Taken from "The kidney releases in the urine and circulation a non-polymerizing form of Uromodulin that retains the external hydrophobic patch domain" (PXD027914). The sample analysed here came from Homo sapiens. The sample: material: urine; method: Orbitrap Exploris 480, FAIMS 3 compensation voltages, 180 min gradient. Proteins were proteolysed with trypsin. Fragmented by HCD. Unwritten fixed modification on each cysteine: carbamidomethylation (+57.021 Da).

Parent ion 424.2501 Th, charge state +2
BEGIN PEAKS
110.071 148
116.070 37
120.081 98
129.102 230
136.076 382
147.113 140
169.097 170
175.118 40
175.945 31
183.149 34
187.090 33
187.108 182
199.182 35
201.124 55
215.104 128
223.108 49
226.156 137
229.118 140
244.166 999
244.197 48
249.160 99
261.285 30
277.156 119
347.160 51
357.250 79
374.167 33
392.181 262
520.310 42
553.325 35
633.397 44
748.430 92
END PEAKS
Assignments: 147.113 y1; 244.166 y2; 357.250 y3; 520.310 y4; 633.397 y5; 748.430 y6; 215.104 b2; 129.102 y1-H2O; 226.156 y2-H2O; 187.108 a2; 201.124 internal-DL-CO; 229.118 internal-DL; 249.160 internal-LY-CO; 277.156 internal-LY; 392.181 internal-DLY; 136.076 imm. Y
Leading candidate: VDLYIPK
P(correct): 99%
Mods: none
Calculated monoisotopic mass: 846.4851 Da
Matched intensity: 78%
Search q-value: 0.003
Protein: Corticosteroid-binding globulin (SERPINA6, P08185)
Protein positions: 297-303
Order not fixed by the main ion series: none